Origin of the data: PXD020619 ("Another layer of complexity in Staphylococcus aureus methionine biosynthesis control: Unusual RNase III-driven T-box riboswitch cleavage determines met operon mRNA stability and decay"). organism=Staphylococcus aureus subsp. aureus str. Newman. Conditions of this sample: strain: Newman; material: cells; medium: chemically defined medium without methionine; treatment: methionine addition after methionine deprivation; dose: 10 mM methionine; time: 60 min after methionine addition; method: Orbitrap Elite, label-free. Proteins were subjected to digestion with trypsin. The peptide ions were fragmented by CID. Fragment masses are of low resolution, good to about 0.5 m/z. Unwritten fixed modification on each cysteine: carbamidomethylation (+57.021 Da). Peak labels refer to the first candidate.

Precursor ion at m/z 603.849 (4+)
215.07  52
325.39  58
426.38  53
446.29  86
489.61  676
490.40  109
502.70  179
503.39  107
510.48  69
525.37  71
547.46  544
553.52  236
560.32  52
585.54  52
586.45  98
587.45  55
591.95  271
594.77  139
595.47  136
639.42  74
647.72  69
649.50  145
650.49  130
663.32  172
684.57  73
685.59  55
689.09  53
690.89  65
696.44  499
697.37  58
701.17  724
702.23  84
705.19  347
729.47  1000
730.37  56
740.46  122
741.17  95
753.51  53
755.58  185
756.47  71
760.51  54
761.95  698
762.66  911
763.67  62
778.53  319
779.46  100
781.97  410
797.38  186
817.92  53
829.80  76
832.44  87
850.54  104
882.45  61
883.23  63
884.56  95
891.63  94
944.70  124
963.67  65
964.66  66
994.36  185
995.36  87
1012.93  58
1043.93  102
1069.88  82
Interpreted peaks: 649.50 is y5+ | 325.39 is y5++ | 778.53 is y6+ +E | 891.63 is y7+ +L | 446.29 is y7++ | 701.17 is y12++ | 829.80 is y14++ +EK | 553.52 is y14+++ | 591.95 is y15+++ +D | 944.70 is y16++ +D | 994.36 is y17++ +V | 663.32 is y17+++ | 1043.93 is y18++ +V | 729.47 is y19+++ +V | 426.38 is b4+ | 525.37 is b5+ +V | 755.58 is b7+ +DD | 884.56 is b8+ +E | 647.72 is b12++ | 705.19 is b13++ +D | 1069.88 is b19++ | 760.51 is y6-H2O+ | 756.47 is b7+ isotope | 779.46 is y6+ isotope
Possible identities:
* KVVVVDDEKPIADILEFNLKK 99%
Modified residues: none | Calculated monoisotopic mass: 2411.3676 Da | Cleavages seen: 14 of 20 | Precursor neutral mass: 2411.367 Da